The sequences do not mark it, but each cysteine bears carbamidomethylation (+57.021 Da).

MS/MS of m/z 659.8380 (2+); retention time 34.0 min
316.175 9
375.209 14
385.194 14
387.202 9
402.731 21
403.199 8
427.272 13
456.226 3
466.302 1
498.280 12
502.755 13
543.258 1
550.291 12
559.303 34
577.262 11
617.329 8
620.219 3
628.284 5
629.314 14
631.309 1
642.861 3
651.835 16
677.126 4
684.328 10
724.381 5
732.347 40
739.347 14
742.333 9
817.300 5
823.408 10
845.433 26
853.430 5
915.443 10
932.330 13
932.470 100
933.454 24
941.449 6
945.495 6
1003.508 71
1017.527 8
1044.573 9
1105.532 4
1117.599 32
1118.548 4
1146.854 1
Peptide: AMLASLDELAER
Match probability: 0.90
Formula: C55H95N15O20S
Calculated monoisotopic mass: 1317.6599 Da
Error: +1.2 ppm
Backbone bonds with an ion: 5 of 11
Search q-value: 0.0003
Precursor neutral mass: 1317.661 Da
Stretches of unproven order: A1-L3, E8-R12
Fragment annotation: 316.175 -> b3, 387.202 -> b4, 403.199 -> int. MLAS, 456.226 -> b5-H2O, 550.291 -> y10-NH3^2, 617.329 -> y5, 684.328 -> b7-H2O, 732.347 -> y6, 845.433 -> y7, 915.443 -> y8-NH3, 932.470 -> y8, 1003.508 -> y9

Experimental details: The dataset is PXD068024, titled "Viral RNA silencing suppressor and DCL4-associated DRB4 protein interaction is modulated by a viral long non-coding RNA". Species sampled: Nicotiana benthamiana. Agroinfiltrated leaves; biotin 200 µM for 6 h; RIPA lysis, desalting, streptavidin bead enrichment, on-bead trypsin digestion; nanoElute 2 with timsTOF Pro 2, DDA. Anti-Flag immunoprecipitation runs on Q Exactive Plus. Sample details: material: leaf; treatment: TurboID-EYFP-p14 (bait); extract: streptavidin enrichment of biotinylated proteins; dose: 200 µM biotin; time: 40 h post-infiltration plus 6 h biotin; method: timsTOF Pro 2, DDA. The proteins were cleaved with trypsin.